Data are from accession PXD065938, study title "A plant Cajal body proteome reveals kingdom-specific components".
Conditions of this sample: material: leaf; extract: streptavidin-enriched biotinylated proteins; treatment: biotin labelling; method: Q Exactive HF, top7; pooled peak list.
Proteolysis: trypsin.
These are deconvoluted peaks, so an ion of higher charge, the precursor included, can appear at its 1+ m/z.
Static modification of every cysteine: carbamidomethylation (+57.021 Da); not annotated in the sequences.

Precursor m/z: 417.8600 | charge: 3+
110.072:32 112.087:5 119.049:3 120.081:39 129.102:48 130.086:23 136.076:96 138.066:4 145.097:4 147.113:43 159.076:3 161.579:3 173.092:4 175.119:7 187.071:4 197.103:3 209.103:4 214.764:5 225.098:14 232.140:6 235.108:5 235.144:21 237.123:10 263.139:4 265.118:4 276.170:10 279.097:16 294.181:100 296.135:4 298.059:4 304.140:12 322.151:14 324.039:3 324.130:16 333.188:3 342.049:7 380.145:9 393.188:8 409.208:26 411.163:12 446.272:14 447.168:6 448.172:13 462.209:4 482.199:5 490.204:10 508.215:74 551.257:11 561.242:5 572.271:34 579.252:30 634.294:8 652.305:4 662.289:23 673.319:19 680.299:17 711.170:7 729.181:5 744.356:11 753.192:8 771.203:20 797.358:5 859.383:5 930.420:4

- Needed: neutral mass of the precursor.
  A neutral mass of 1250.558 Da follows from (m/z − 1.00728) × 3.

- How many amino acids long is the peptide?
  Number of residues: 11.

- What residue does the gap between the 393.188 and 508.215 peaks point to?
  Between the peaks lies a gap of 115.027, matching aspartate (D), for which the residue mass is 115.027.

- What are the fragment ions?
  * 110.072 = imm(H)
* 120.081 = imm(F)
* 129.102 = y1-H2O
* 130.086 = y1-NH3
* 136.076 = imm(Y)
* 145.097 = AT-CO internal
* 147.113 = y1
* 159.076 = AD-CO internal
* 161.579 = b3²⁺
* 173.092 = AT internal
* 187.071 = AD internal
* 197.103 = SH-CO internal
* 209.103 = HA internal
* 225.098 = SH internal
* 237.123 = TY-CO internal
* 265.118 = TY internal
* 276.170 = y2-H2O
* 279.097 = YD internal
* 294.181 = y2
* 296.135 = SHA internal
* 304.140 = b3-H2O
* 322.151 = b3
* 324.130 = HAD internal
* 380.145 = TYD internal
* 393.188 = b4
* 409.208 = y3
* 411.163 = SHAD internal
* 490.204 = b5-H2O
* 508.215 = b5
* 551.257 = a6
* 561.242 = b6-H2O
* 572.271 = y4
* 579.252 = b6
* 652.305 = a7
* 662.289 = b7-H2O
* 673.319 = y5
* 680.299 = b7
* 744.356 = y6
* 859.383 = y7
* 930.420 = y8

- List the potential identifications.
  PSHADATYDFK
Confidence: near certain, 99%

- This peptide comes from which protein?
  Chorismate synthase (LOC104231760, A0A1U7WWY9, Nicotiana sylvestris), residues 157 to 167 (other genes whose proteins hold it: 1).

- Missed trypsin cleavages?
  The peptide contains none.

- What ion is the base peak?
  It is y2 at m/z 294.181: the last 2 residues (FK), charge 1+.

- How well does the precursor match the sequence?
  Taking 417.8595 as the calculated m/z, the error equals +1.1 ppm.